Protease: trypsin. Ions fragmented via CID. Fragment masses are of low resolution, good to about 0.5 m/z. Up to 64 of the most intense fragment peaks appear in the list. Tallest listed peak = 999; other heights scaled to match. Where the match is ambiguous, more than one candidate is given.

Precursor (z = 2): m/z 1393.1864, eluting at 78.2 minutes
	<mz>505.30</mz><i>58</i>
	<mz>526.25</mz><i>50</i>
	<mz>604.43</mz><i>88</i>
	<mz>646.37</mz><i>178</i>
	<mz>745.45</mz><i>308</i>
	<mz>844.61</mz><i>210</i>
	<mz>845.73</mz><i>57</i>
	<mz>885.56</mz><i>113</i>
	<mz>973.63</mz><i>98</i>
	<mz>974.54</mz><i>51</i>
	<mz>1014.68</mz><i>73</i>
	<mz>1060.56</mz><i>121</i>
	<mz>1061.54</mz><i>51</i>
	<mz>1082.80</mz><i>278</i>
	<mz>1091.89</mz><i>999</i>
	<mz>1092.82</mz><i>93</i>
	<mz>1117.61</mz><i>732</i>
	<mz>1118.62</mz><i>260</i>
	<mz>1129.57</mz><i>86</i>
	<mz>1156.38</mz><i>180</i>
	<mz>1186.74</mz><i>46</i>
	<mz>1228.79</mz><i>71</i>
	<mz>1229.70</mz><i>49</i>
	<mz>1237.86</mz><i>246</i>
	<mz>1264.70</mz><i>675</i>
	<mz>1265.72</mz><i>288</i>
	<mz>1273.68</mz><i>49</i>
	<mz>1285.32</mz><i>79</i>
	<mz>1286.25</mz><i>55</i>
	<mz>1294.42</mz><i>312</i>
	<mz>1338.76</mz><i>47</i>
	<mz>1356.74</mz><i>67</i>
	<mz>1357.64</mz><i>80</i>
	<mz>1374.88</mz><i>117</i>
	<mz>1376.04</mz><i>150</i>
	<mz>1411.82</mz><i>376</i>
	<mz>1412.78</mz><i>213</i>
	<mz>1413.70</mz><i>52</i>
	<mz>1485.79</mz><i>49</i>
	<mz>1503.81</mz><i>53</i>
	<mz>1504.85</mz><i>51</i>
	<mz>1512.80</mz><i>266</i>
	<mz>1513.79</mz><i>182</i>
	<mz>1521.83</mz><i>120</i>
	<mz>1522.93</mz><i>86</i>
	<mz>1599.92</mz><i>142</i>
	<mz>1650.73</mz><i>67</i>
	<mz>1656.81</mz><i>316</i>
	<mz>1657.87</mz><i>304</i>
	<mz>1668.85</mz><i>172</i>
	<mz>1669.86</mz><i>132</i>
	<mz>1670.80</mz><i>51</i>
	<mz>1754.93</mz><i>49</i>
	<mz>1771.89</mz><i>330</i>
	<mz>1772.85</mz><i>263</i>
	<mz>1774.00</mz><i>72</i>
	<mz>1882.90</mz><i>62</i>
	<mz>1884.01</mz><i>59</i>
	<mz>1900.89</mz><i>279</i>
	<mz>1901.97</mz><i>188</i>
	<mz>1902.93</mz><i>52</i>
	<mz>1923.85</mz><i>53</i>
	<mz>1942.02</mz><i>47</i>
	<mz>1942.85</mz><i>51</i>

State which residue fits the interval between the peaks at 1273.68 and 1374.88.
The interval measures 101.20 and matches threonine (T), residue mass 101.05.

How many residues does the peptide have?
A total of 25 residues.

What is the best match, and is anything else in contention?
VVIYEPALEDGSTFFGSEVVNDLER
Estimated confidence: confident, 99%

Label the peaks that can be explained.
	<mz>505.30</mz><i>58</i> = ?
	<mz>526.25</mz><i>50</i> = ?
	<mz>604.43</mz><i>88</i> = b5
	<mz>646.37</mz><i>178</i> = y5
	<mz>745.45</mz><i>308</i> = y6
	<mz>844.61</mz><i>210</i> = y7
	<mz>845.73</mz><i>57</i> = y7 iso1
	<mz>885.56</mz><i>113</i> = b8
	<mz>973.63</mz><i>98</i> = y8
	<mz>974.54</mz><i>51</i> = y8 iso1
	<mz>1014.68</mz><i>73</i> = b9
	<mz>1060.56</mz><i>121</i> = y9
	<mz>1061.54</mz><i>51</i> = y9 iso1
	<mz>1082.80</mz><i>278</i> = y20-H2O^2
	<mz>1091.89</mz><i>999</i> = y20^2
	<mz>1092.82</mz><i>93</i> = ?
	<mz>1117.61</mz><i>732</i> = y10
	<mz>1118.62</mz><i>260</i> = y10 iso1
	<mz>1129.57</mz><i>86</i> = b10
	<mz>1156.38</mz><i>180</i> = y21^2
	<mz>1186.74</mz><i>46</i> = b11
	<mz>1228.79</mz><i>71</i> = y22-H2O^2
	<mz>1229.70</mz><i>49</i> = ?
	<mz>1237.86</mz><i>246</i> = y22^2
	<mz>1264.70</mz><i>675</i> = y11
	<mz>1265.72</mz><i>288</i> = y11 iso1
	<mz>1273.68</mz><i>49</i> = b12
	<mz>1285.32</mz><i>79</i> = y23-H2O^2
	<mz>1286.25</mz><i>55</i> = ?
	<mz>1294.42</mz><i>312</i> = y23^2
	<mz>1338.76</mz><i>47</i> = ?
	<mz>1356.74</mz><i>67</i> = b13-H2O
	<mz>1357.64</mz><i>80</i> = ?
	<mz>1374.88</mz><i>117</i> = b13
	<mz>1376.04</mz><i>150</i> = ?
	<mz>1411.82</mz><i>376</i> = y12
	<mz>1412.78</mz><i>213</i> = y12 iso1
	<mz>1413.70</mz><i>52</i> = ?
	<mz>1485.79</mz><i>49</i> = ?
	<mz>1503.81</mz><i>53</i> = b14-H2O
	<mz>1504.85</mz><i>51</i> = b14-H2O iso1
	<mz>1512.80</mz><i>266</i> = y13
	<mz>1513.79</mz><i>182</i> = y13 iso1
	<mz>1521.83</mz><i>120</i> = b14
	<mz>1522.93</mz><i>86</i> = b14 iso1
	<mz>1599.92</mz><i>142</i> = y14
	<mz>1650.73</mz><i>67</i> = b15-H2O
	<mz>1656.81</mz><i>316</i> = y15
	<mz>1657.87</mz><i>304</i> = y15 iso1
	<mz>1668.85</mz><i>172</i> = b15
	<mz>1669.86</mz><i>132</i> = b15 iso1
	<mz>1670.80</mz><i>51</i> = ?
	<mz>1754.93</mz><i>49</i> = y16-NH3
	<mz>1771.89</mz><i>330</i> = y16
	<mz>1772.85</mz><i>263</i> = y16 iso1
	<mz>1774.00</mz><i>72</i> = ?
	<mz>1882.90</mz><i>62</i> = y17-H2O
	<mz>1884.01</mz><i>59</i> = y17-H2O iso1
	<mz>1900.89</mz><i>279</i> = y17
	<mz>1901.97</mz><i>188</i> = y17 iso1
	<mz>1902.93</mz><i>52</i> = ?
	<mz>1923.85</mz><i>53</i> = b18-H2O
	<mz>1942.02</mz><i>47</i> = b18
	<mz>1942.85</mz><i>51</i> = b18 iso1